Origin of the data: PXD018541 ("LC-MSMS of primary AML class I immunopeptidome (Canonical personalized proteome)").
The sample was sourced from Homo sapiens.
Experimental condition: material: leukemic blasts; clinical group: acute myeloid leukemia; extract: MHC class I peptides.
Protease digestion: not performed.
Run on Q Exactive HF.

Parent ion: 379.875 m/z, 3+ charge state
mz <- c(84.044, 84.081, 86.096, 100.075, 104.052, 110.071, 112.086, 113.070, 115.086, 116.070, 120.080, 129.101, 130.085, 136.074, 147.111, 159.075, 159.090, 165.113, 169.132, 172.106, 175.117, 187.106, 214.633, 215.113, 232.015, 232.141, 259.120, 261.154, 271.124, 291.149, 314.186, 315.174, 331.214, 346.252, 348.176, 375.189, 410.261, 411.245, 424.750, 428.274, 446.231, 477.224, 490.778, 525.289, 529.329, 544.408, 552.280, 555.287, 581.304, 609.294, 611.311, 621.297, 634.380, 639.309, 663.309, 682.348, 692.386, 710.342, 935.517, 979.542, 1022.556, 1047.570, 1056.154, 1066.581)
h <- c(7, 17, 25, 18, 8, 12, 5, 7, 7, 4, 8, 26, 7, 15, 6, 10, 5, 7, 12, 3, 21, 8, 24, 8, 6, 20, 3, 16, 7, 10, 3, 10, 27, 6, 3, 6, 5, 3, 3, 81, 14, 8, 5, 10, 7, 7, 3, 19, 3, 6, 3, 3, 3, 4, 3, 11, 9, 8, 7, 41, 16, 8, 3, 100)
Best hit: ASMRYTPVGR - 99%
Formula: C48H80N16O14S; Calculated mass: 1136.5761 Da; Explained intensity: 58%; Bond coverage: 9 of 9; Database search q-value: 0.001; Protein match: Protein argonaute-1 (AGO1, Q9UL18); Protein's organism: Homo sapiens; Order not fixed by the main ion series: none
Ions assigned:
104.052 → imm. M
112.086 → imm. R-NH3
136.074 → imm. Y
159.075 → b(2)
175.117 → y(1)
214.633 → y(4)^2
215.113 → y(2)-NH3
232.141 → y(2)
314.186 → y(3)-NH3
331.214 → y(3)
375.189 → internal SMR
410.261 → y(4)-H2O
411.245 → y(4)-NH3
424.750 → y(7)^2
428.274 → y(4)
446.231 → b(4)
525.289 → y(9)-NH3^2
529.329 → y(5)
581.304 → a(5)
609.294 → b(5)
682.348 → a(6)
692.386 → y(6)
710.342 → b(6)
979.542 → y(8)
1066.581 → y(9)